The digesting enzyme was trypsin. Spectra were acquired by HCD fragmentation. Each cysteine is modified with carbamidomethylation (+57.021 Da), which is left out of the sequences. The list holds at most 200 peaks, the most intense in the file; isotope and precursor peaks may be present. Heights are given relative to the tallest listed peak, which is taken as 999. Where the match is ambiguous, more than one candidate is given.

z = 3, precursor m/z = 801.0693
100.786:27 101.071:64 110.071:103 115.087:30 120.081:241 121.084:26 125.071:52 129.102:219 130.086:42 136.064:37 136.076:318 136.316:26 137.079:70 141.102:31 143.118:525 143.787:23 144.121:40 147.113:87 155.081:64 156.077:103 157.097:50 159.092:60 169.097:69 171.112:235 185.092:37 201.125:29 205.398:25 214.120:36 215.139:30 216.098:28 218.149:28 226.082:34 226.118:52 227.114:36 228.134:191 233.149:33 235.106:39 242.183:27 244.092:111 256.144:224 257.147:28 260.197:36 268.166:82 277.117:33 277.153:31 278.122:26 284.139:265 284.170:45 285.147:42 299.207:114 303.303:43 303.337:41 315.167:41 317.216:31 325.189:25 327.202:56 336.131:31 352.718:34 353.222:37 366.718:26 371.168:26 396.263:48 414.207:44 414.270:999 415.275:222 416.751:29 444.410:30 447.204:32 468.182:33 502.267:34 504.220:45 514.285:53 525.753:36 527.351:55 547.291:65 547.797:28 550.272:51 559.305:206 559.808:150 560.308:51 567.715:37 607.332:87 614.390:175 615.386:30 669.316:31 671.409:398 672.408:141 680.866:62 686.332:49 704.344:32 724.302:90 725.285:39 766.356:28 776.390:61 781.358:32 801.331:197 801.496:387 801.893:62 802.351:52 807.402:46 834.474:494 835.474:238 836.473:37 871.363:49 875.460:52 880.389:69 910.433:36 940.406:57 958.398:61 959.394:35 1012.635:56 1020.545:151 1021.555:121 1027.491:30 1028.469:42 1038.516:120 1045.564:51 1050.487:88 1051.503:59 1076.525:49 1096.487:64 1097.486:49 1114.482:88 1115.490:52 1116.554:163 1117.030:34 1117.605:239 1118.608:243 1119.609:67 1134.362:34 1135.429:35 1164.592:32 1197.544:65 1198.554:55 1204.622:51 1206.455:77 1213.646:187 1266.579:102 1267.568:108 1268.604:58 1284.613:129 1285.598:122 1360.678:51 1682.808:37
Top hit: AVGVGAQHSQDFSPWYGSIPGLK
Estimated confidence: 0.99
Could also be: n/a
Mods: none | Chemical formula: C110H161N29O32 | Monoisotopic mass: 2400.1862 Da | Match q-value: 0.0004 | Neutral mass: 2400.186 Da | Termini: one end was not made by the enzyme
Annotation: immonium Q 101.071; immonium H 110.071; immonium F 120.081; immonium F 13C 121.084; y1-H2O 129.102; y1-NH3 130.086; immonium Y 136.076; immonium Y 13C 137.079; a2 143.118; a2 13C 144.121; y1 147.113; int PG 155.081; int VG 157.097; immonium W 159.092; b2 171.112; int SP 185.092; int SI 201.125; int GVG 214.120; int SQ 216.098; b3 228.134; int FS 235.106; int QD 244.092; int PW-CO 256.144; int PW-CO 13C 257.147; y2 260.197; int IPG 268.166; int PW 284.139; y3-H2O 299.207; y3 317.216; b4 327.202; int SPW 371.168; y4-H2O 396.263; y4 414.270; y4 13C 415.275; int PWY 447.204; int HSQD 468.182; y9-NH3 2+ 502.267; int PWYG 504.220; b11 2+ 525.753; y5 527.351; y10 2+ 559.305; y10 2+ 13C 559.808; y10 2+ 13C2 560.308; y6 614.390; y7 671.409; y7 13C 672.408; int PWYGSI 704.344; b9 807.402; y8 834.474; y8 13C 835.474; y8 13C2 836.473; y9 1020.545; y9 13C 1021.555; b11 1050.487; y10 1117.605; y10 13C 1118.608; y10 13C2 1119.609; b12 1197.544; b12 13C 1198.554; y11 1204.622; b13-H2O 1266.579; b13-NH3 1267.568; b13 1284.613